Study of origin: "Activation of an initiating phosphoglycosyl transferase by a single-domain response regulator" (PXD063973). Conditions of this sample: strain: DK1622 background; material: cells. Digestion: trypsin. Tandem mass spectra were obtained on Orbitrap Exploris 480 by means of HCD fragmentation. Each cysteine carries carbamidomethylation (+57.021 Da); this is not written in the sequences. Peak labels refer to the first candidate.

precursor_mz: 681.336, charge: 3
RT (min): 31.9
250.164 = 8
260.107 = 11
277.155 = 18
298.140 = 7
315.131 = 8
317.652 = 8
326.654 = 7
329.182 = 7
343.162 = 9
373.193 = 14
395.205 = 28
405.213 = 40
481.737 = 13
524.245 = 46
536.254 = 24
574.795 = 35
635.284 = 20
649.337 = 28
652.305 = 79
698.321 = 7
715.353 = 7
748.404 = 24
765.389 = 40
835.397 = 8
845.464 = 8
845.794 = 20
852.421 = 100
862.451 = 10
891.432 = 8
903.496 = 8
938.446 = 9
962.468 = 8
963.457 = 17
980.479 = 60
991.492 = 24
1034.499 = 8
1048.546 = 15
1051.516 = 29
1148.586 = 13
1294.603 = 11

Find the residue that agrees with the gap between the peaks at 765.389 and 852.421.
Difference 87.032, in line with serine (S) (residue mass 87.032).

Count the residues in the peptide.
A total of 17 residues.

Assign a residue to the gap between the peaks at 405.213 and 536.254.
The difference is 131.041, which corresponds to methionine (M), residue mass 131.040.

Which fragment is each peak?
y3 = 395.205, y4 = 524.245, y5 = 652.305, y5++ = 326.654, y6 = 765.389, y7 = 852.421, y8 = 980.479, y9 = 1051.516, y11 = 1294.603, b2 = 277.155, b3 = 405.213, b4 = 536.254, b5 = 649.337, b6 = 748.404, b7 = 862.451, b8 = 991.492, y5-NH3 = 635.284, y5-H2O++ = 317.652, y7-NH3 = 835.397, y8-H2O = 962.468, y8-NH3 = 963.457, y8-H2O++ = 481.737, y9-NH3 = 1034.499, QM internal = 260.107, NEA internal = 315.131, QSL internal = 329.182, VNE internal = 343.162, IQM internal = 373.193

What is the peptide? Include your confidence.
YIQMLVNEAQSLQEYGR, 0.99

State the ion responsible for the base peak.
The ion at m/z 852.421 is y7, corresponding to the last 7 residues (SLQEYGR), charge 1+.

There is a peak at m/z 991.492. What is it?
Ion b8 is the peak at m/z 991.492: the first 8 residues (YIQMLVNE), charge 1+.